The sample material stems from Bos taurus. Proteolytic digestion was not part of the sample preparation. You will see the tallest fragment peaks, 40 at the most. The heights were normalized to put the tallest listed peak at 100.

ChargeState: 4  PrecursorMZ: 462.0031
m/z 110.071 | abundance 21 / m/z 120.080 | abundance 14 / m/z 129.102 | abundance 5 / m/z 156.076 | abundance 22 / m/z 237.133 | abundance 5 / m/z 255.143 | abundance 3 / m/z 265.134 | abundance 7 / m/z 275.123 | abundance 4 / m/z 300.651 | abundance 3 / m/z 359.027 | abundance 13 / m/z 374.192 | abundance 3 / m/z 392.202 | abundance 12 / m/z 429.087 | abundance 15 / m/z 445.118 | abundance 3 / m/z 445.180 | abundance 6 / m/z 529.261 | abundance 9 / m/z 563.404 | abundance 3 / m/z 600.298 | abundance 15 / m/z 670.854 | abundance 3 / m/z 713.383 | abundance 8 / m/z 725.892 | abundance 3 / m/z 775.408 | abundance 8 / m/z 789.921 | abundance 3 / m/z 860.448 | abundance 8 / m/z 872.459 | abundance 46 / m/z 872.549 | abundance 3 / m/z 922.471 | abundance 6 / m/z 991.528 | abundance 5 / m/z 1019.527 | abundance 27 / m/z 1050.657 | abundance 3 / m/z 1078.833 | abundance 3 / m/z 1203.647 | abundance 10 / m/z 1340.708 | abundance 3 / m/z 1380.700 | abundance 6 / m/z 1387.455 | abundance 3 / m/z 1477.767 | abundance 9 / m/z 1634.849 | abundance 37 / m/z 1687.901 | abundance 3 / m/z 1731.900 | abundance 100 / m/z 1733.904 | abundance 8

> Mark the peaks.
156.08,y1 +H
255.14,y2 +V
392.20,y3 +H
529.26,y4 +H
265.13,y4^2
600.30,y5 +A
300.65,y5^2
713.38,y6 +L
860.45,y7 +F
1634.85,y14
1731.90,y15 +P
237.13,y2-H2O
374.19,y3-H2O
275.12,int(HH)
110.07,imm(H)
120.08,imm(F)

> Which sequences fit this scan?
LPGFRVLSDFLAHHVH
How sure: 0.99
Close rivals: none

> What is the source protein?
WDFY family member 4 (WDFY4, F1MG90), residues 1701 to 1716.

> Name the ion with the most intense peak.
The ion y15 accounts for m/z 1731.900: the last 15 residues (PGFRVLSDFLAHHVH), charge 1+.